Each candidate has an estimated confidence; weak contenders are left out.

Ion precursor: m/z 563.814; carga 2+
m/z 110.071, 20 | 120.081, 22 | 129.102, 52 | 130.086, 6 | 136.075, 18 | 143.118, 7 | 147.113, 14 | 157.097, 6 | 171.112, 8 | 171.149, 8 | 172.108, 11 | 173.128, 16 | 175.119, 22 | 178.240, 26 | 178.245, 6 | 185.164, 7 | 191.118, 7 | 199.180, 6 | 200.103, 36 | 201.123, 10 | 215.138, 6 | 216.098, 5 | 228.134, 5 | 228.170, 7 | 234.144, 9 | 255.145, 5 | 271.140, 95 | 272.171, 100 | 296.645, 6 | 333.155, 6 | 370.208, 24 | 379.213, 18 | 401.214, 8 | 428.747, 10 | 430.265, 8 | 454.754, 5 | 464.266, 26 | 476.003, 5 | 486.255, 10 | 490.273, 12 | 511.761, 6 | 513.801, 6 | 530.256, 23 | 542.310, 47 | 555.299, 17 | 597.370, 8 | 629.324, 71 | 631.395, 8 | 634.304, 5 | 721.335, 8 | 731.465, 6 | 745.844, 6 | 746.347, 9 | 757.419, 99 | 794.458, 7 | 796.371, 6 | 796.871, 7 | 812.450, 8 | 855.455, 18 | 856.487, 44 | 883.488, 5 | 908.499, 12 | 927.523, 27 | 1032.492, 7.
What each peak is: 272.17 is y2, 757.42 is y6, 271.14 is b3, 629.32 is y5, 856.49 is y7, 200.10 is b2, 927.52 is y8, 464.27 is y8++, 370.21 is b4, 530.26 is y4, 175.12 is y1, 379.21 is y6++, 855.46 is b8, 555.30 is parent-NH3++, 172.11 is a2, 428.75 is y7++, 486.26 is internal KVEE, 597.37 is b6, 171.11 is internal VA, 401.21 is y3, 143.12 is internal VA-CO, 228.17 is internal VK, 513.80 is y9++, 255.15 is y2-NH3
Match: (carb)-GVAVKVEEPR [0.90]
Modified residues: carbamylation on the N-terminus
Intensity explained: 61%
Backbone bonds with an ion: 9 of 9
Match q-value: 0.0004
Protein match: ADP-ribose glycohydrolase MACROD1 (MACROD1, Q9BQ69)
Protein's organism: Homo sapiens
Measured neutral mass: 1125.613 Da

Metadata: Species of origin: Homo sapiens. Experimental condition: material: post mortem brain cortex. Protein cleavage by trypsin. The fragmentation method was HCD, and the measurements were made on Orbitrap Fusion Lumos.